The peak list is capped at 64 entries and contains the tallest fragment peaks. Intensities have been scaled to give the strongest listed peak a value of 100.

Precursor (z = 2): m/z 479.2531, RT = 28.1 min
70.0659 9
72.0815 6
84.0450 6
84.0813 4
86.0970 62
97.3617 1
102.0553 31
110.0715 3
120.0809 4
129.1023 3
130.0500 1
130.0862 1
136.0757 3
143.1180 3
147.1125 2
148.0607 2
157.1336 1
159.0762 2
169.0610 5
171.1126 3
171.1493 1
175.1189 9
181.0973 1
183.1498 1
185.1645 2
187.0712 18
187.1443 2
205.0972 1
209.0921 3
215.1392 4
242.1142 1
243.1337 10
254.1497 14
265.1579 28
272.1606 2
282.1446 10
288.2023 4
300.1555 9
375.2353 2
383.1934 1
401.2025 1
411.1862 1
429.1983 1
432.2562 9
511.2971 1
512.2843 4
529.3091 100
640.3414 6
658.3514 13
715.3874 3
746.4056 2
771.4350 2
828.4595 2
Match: EGLEPGSIR
Reliability: 99%
Modified residues: none
Molecular formula: C40H68N12O15
Theoretical neutral mass: 956.4927 Da
Precursor mass error: -1.1 ppm
Explained intensity: 85%
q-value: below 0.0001
Protein: Iron-sulfur cluster binding protein (Pden_2925, A1B665)
Taxon: Paracoccus denitrificans
Observed mass: 956.492 Da
Peak identities: 175.1189: y1 | 288.2023: y2 | 375.2353: y3 | 432.2562: y4 | 529.3091: y5 | 265.1579: y5++ | 658.3514: y6 | 771.4350: y7 | 828.4595: y8 | 187.0712: b2 | 300.1555: b3 | 429.1983: b4 | 511.2971: y5-H2O | 512.2843: y5-NH3 | 640.3414: y6-H2O | 169.0610: b2-H2O | 282.1446: b3-H2O | 411.1862: b4-H2O | 102.0553: a1 | 159.0762: a2 | 272.1606: a3 | 401.2025: a4 | 143.1180: int GL-CO | 171.1126: int GL | 215.1392: int LE-CO | 242.1142: int PGS | 243.1337: int LE | 70.0659: imm(P) | 84.0450: imm(E-H2O) | 86.0970: imm(L/I)

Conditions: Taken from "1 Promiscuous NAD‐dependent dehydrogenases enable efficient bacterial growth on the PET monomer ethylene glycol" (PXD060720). Sample: Paracoccus denitrificans SD1. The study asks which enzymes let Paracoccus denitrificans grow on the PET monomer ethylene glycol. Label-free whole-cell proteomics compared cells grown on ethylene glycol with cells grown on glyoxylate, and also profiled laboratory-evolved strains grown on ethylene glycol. Recorded for this sample: material: cells. The peptides come from proteins digested with trypsin. Mass spectrometer Orbitrap Exploris 480, fragmentation HCD.